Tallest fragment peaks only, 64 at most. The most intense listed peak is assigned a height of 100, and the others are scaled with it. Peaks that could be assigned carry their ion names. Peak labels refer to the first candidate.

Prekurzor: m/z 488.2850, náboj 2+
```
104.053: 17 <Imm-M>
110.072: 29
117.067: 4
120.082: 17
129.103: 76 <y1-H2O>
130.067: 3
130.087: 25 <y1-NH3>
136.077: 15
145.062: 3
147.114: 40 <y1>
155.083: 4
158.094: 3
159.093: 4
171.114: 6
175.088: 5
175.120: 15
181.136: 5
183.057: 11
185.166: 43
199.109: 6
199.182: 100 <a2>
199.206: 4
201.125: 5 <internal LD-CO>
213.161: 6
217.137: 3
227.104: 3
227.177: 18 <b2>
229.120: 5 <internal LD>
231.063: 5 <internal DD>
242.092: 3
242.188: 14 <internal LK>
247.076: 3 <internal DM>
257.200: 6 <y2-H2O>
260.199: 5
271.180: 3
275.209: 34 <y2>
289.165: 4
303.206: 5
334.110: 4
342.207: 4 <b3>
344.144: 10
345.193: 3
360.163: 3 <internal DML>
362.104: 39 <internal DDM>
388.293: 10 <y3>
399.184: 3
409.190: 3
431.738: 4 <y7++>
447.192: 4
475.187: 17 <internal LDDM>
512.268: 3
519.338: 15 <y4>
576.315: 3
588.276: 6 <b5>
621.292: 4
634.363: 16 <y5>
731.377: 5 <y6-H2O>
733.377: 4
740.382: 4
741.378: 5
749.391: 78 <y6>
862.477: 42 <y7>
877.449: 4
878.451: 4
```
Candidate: LLDDMLKK
Conf.: 0.99
Other possibilities: none close
Mods: none
Molecular formula: C43H78N10O13S
Mass error: +8.6 ppm
Bonds covered: 7 of 7
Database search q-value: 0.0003
Species: Bombyx mori

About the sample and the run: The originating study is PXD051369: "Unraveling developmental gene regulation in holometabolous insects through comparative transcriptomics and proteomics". The biological source of the sample is Bombyx mori. Cleavage enzyme: trypsin. MS/MS on Orbitrap Exploris 480, fragmentation by HCD.